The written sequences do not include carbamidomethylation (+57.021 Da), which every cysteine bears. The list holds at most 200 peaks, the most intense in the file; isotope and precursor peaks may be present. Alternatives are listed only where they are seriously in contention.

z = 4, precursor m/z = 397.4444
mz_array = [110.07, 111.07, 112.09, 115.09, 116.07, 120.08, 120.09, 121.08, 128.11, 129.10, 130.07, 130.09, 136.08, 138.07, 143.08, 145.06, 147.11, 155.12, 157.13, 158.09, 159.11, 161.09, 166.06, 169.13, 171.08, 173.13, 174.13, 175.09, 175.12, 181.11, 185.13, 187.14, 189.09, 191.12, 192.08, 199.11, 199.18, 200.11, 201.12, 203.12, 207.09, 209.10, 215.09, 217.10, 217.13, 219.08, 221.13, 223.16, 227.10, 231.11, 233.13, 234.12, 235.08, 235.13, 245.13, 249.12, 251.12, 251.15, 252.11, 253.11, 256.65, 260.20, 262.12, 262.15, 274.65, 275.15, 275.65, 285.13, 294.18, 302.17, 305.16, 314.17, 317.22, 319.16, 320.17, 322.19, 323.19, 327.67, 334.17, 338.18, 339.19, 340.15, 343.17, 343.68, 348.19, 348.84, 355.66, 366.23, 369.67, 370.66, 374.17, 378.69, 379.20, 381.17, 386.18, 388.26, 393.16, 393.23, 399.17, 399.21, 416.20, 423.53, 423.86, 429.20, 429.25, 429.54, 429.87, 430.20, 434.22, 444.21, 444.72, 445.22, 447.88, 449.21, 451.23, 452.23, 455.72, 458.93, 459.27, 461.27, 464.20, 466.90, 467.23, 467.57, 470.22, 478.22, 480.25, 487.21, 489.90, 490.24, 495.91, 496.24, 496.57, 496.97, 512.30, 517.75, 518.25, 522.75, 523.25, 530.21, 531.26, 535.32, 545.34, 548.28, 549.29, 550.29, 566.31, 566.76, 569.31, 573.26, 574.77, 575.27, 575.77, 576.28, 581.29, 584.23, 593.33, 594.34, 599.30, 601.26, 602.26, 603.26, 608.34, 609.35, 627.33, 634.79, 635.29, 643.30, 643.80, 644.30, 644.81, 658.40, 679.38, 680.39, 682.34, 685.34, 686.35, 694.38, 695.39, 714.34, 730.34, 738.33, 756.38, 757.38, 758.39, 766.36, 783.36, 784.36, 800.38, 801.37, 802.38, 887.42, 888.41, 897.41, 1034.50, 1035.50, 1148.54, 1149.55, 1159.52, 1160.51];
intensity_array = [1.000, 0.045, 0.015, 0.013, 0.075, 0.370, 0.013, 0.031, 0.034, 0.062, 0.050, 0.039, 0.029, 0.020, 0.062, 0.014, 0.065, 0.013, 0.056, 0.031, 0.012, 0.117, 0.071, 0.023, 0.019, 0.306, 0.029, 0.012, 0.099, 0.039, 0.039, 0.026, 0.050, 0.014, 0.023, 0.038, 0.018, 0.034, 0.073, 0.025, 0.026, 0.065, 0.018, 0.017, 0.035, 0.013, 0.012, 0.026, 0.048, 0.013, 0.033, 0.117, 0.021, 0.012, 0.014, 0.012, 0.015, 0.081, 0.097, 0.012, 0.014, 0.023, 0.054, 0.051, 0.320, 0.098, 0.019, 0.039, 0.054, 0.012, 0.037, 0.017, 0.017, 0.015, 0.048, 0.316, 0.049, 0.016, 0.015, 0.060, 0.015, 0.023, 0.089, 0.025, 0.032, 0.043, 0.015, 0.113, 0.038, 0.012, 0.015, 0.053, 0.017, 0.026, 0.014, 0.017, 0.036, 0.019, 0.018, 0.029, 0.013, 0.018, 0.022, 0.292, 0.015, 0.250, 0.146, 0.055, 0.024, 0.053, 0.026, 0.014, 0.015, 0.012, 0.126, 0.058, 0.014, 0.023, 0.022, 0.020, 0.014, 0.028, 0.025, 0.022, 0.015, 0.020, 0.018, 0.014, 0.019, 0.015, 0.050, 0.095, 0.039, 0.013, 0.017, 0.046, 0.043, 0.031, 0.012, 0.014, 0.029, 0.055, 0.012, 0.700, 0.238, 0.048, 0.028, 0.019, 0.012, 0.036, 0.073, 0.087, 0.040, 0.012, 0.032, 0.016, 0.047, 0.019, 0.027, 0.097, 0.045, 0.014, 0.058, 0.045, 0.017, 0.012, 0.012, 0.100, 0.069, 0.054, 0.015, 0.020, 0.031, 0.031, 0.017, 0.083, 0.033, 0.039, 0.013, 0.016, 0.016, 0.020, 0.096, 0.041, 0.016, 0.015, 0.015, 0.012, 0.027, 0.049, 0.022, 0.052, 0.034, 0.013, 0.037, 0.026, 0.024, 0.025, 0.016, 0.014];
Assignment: TSIHNFMAHPEFR
Assignment confidence: confident, 99%
Next best: none in contention
Calculated monoisotopic mass: 1585.7460 Da
Error: +1.6 ppm
Explained intensity: 66%
Bond coverage: 12 of 12
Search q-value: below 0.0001
From protein: Plasma membrane calcium-transporting ATPase 2 (Atp2b2, Q9R0K7)
Species: Mus musculus
Residues the ladder does not order: none
Interpreted peaks:
m/z 175.12: y1
m/z 322.19: y2
m/z 451.23: y3
m/z 548.28: y4
m/z 274.65: y4(2+)
m/z 685.34: y5
m/z 343.17: y5(2+)
m/z 756.38: y6
m/z 378.69: y6(2+)
m/z 887.42: y7
m/z 444.21: y7(2+)
m/z 517.75: y8(2+)
m/z 1148.54: y9
m/z 574.77: y9(2+)
m/z 643.30: y10(2+)
m/z 429.20: y10(3+)
m/z 466.90: y11(3+)
m/z 495.91: y12(3+)
m/z 189.09: b2
m/z 158.09: y1-17
m/z 305.16: y2-17
m/z 531.26: y4-17
m/z 334.17: y5-18(2+)
m/z 634.79: y10-17(2+)
m/z 171.08: b2-18
m/z 161.09: a2
m/z 173.13: int(SI-28)
m/z 181.11: int(AH-28)
m/z 199.11: int(PE-28)
m/z 201.12: int(SI)
m/z 209.10: int(AH)
m/z 223.16: int(IH-28)
m/z 227.10: int(PE)
m/z 251.15: int(IH)
m/z 252.11: int(HN)
m/z 320.17: int(SIH-18)
m/z 338.18: int(SIH)
m/z 340.15: int(MAH)
m/z 374.17: int(PEF)
m/z 487.21: int(FMAH)
m/z 110.07: imm(H)
m/z 112.09: imm(R-17)
m/z 120.08: imm(F)
m/z 111.07: imm(H) M+1
m/z 121.08: imm(F) M+1
m/z 174.13: int(SI-28) M+1
m/z 253.11: int(HN) M+1
m/z 275.15: y4(2+) M+1
m/z 275.65: y4(2+) M+2
m/z 323.19: y2 M+1
m/z 339.19: int(SIH) M+1
m/z 343.68: y5(2+) M+1
m/z 379.20: y6(2+) M+1
m/z 429.54: y10(3+) M+1
m/z 429.87: y10(3+) M+2
m/z 430.20: y10(3+) M+3
m/z 444.72: y7(2+) M+1
m/z 445.22: y7(2+) M+2
m/z 452.23: y3 M+1
m/z 467.23: y11(3+) M+1
m/z 467.57: y11(3+) M+2
m/z 518.25: y8(2+) M+1
m/z 549.29: y4 M+1
m/z 550.29: y4 M+2
m/z 575.27: y9(2+) M+1
m/z 575.77: y9(2+) M+2
m/z 635.29: y10-17(2+) M+1
m/z 643.80: y10(2+) M+1
m/z 644.30: y10(2+) M+2
m/z 644.81: y10(2+) M+3
m/z 686.35: y5 M+1
m/z 757.38: y6 M+1
m/z 758.39: y6 M+2
m/z 1149.55: y9 M+1

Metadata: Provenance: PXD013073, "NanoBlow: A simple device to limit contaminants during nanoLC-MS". Source species: Mus musculus. enzyme=trypsin. Note that the data were acquired on Q Exactive with HCD fragmentation.